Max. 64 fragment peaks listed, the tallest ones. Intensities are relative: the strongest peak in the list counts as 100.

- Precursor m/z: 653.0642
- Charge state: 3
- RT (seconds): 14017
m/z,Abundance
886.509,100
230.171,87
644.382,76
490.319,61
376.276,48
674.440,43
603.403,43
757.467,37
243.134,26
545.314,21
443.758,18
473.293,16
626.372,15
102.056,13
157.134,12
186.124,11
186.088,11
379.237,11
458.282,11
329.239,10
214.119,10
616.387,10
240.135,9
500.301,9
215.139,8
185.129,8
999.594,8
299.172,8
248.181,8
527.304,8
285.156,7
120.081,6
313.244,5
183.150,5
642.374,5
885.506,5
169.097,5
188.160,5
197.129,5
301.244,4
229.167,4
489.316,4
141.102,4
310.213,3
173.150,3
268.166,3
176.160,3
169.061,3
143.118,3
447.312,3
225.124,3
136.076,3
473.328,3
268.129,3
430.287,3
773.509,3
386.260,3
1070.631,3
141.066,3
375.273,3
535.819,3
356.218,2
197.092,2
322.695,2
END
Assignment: (tmt)-VESVLELANVALNK(tmt)
How sure: near certain
Alternative assignments: -
Theoretical neutral mass: 1956.1661 Da
Error: +2.4 ppm
Backbone bonds with an ion: 13 of 13
Neutral mass: 1956.171 Da
Explained peaks: [(102.056, "imm. E"), (157.134, "int. LA-CO"), (185.129, "int. LA"), (186.088, "int. AN"), (186.124, "int. NV-CO"), (214.119, "int. NV"), (215.139, "int. LE-CO"), (225.124, "int. LE-H2O"), (230.171, "intact tag"), (243.134, "int. LE"), (285.156, "int. ANV"), (299.172, "int. LAN"), (301.244, "a1"), (329.239, "b1"), (356.218, "int. LEL"), (376.276, "y1"), (430.287, "a2"), (458.282, "b2"), (473.293, "y2-NH3"), (490.319, "y2"), (527.304, "b3-H2O"), (545.314, "b3"), (603.403, "y3"), (616.387, "a4"), (626.372, "b4-H2O"), (644.382, "b4"), (674.440, "y4"), (757.467, "b5"), (773.509, "y5"), (886.509, "b6"), (999.594, "b7"), (1070.631, "b8")]

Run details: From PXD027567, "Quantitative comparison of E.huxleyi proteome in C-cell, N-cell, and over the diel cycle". In terms of species, the sample is from Emiliania huxleyi. The digestion used trypsin. Instrument: Q Exactive HF; fragmentation: HCD.